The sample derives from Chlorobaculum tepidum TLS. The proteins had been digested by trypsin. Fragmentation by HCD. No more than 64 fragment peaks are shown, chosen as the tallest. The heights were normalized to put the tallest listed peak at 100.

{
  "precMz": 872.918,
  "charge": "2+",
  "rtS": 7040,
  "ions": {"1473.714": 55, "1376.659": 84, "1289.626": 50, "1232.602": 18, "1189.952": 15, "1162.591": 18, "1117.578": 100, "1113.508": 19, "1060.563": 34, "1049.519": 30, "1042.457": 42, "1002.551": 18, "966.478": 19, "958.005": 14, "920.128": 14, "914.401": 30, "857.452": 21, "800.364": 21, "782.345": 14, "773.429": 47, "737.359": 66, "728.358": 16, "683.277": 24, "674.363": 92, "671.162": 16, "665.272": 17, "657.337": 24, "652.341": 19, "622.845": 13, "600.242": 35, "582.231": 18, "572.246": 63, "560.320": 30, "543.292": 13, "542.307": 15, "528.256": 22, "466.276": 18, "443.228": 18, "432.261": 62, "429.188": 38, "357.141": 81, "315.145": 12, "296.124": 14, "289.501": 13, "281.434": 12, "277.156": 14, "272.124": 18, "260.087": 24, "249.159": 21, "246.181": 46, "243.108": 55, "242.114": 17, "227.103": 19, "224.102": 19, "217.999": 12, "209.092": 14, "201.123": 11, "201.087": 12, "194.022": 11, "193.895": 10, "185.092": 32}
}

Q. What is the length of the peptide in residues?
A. Its length is 16 residues.

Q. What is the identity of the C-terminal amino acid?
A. That is lysine (K).

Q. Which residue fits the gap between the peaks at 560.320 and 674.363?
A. Between the peaks lies a gap of 114.043, matching asparagine (N), for which the residue mass is 114.043.

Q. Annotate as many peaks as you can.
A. y2+ (246.181), y3+ (432.261), y4+ (560.320), y5+ (674.363), y6+ (773.429), y8+ (1060.563), y9+ (1117.578), y10+ (1232.602), y11+ (1289.626), y12+ (1376.659), y13+ (1473.714), y13++ (737.359), b3+ (272.124), y4-H2O+ (542.307), y4-NH3+ (543.292), y5-NH3+ (657.337), y7-NH3+ (857.452), y13-H2O++ (728.358), internal PS (185.092), internal AE (201.087), internal TV (201.123), internal EP-H2O (209.092), internal PSG-H2O (224.102), internal EP (227.103), internal PSG (242.114), internal NQ (243.108), internal SGD (260.087), internal QW (315.145), internal PSGD (357.141), internal NQW (429.188), internal TVNQ (443.228), internal VNQW (528.256), internal PSGDGW (600.242)

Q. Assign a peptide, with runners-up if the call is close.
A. AAEPSGDGWTVNQWVK [99%]

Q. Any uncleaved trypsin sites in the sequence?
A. None were missed.

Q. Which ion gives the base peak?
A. m/z 1117.578 is labelled y9+, which refers to the last 9 residues (GWTVNQWVK), charge 1+.

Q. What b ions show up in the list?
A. b3.